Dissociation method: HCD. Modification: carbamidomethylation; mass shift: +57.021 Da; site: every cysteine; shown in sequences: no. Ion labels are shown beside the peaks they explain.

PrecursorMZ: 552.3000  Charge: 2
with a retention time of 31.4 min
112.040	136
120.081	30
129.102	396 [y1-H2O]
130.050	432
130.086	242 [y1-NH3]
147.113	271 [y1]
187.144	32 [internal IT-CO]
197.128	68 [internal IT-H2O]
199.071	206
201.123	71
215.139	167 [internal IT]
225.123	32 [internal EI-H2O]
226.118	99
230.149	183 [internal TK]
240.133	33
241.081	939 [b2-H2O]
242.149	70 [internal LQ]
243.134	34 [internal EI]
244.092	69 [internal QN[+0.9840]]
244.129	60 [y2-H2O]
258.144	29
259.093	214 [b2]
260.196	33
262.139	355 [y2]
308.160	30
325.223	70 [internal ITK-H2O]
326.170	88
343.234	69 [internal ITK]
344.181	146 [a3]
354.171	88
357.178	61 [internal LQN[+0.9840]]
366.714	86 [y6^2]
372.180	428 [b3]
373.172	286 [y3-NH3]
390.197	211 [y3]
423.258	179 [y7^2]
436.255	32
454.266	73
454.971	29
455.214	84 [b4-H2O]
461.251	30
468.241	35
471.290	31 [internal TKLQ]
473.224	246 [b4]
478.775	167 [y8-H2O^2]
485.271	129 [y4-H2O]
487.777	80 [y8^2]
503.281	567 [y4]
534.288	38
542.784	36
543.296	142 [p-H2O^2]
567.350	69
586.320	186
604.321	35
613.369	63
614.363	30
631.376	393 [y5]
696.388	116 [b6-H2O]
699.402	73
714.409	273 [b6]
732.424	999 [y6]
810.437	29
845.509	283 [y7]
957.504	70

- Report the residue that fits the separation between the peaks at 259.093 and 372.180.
  That is a gap of 113.087, so it matches leucine or isoleucine (L/I) (residue mass 113.084).

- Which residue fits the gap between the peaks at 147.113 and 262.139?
  A difference of 115.026 is observed; it matches asparagine (N) with deamidation, residue mass 115.027.

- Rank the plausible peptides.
  EEITKLQN[+0.9840]K, probability 0.99